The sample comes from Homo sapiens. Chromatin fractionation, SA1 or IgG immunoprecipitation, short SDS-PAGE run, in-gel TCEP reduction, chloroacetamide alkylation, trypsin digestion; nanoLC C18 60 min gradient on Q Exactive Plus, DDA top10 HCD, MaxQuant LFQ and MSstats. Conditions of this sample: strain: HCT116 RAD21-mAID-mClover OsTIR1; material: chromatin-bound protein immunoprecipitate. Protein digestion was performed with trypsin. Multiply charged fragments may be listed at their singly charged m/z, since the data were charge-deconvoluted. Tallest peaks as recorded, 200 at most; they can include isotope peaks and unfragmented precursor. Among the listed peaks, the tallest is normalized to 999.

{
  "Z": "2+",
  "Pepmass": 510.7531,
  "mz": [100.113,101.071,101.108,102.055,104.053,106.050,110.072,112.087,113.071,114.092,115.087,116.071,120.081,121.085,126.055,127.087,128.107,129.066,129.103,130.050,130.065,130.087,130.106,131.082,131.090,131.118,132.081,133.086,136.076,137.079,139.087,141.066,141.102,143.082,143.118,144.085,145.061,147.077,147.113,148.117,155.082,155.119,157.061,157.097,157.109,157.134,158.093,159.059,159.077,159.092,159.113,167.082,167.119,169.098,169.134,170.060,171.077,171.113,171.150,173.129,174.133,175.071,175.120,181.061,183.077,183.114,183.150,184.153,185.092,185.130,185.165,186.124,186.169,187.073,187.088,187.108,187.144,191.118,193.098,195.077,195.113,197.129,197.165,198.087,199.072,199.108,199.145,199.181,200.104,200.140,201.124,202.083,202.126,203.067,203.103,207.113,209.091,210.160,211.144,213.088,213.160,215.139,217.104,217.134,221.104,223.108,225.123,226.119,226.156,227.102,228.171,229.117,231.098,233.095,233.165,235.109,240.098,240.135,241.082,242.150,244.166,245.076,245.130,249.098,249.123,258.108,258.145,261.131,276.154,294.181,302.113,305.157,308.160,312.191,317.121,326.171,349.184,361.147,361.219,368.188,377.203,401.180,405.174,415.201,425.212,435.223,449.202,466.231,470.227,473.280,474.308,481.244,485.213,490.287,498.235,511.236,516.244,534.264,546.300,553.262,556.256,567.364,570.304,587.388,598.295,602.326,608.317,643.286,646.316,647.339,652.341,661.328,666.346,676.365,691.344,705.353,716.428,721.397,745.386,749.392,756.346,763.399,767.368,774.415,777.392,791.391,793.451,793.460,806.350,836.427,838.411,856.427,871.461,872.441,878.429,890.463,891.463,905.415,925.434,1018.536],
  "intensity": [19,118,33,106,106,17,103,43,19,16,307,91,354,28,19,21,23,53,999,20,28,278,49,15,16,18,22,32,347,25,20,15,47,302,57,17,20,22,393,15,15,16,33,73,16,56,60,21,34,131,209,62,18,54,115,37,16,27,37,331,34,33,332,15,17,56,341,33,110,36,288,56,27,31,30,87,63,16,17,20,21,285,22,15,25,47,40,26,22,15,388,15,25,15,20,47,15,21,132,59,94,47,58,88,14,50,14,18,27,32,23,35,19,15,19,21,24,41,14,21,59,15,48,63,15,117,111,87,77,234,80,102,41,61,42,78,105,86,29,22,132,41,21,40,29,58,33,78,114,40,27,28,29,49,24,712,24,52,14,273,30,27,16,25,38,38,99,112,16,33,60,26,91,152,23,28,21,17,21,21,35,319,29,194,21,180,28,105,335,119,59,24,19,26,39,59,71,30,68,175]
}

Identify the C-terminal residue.
Residue: lysine (K).

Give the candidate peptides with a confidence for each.
1. AADPISGDFK | 99%

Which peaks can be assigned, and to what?
y1 = 147.113 | y2 = 294.181 | y4 = 466.231 | y5 = 553.262 | y6 = 666.346 | y7 = 763.399 | y8 = 878.429 | b2 = 143.082 | b3 = 258.108 | y1-H2O = 129.103 | y1-NH3 = 130.087 | y4-NH3 = 449.202 | y7-H2O = 745.386 | b3-H2O = 240.098 | a2 = 115.087 | int. ISG-H2O = 240.135 | int. ISG = 258.145 | int. DPI = 326.171 | int. PISGD = 470.227 | Imm-K = 101.108 | Imm-F = 120.081 | Imm-F isotope = 121.085 | y1-NH3 isotope = 131.090 | b2 isotope = 144.085 | y1 isotope = 148.117

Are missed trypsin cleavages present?
No, none.

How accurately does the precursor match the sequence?
The calculated value is m/z 510.7535, and the resulting error is -0.7 ppm.

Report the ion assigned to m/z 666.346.
The ion y6 gives the peak at m/z 666.346; it corresponds to the last 6 residues (ISGDFK), charge 1+.